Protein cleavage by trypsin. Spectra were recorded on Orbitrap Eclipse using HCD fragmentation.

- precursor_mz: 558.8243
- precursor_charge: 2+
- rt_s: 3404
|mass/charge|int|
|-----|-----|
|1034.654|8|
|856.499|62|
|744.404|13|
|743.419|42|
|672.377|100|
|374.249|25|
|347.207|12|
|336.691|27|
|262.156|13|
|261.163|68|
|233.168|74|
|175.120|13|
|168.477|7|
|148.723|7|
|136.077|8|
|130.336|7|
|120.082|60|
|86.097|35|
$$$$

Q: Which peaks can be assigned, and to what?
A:
86.097  immonium L/I
120.082  immonium F
175.120  y1
233.168  a2
261.163  b2
336.691  y6 2+
347.207  y3
374.249  b3
672.377  y6
743.419  y7
856.499  y8

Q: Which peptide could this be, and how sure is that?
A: FLLAPIDATR 99%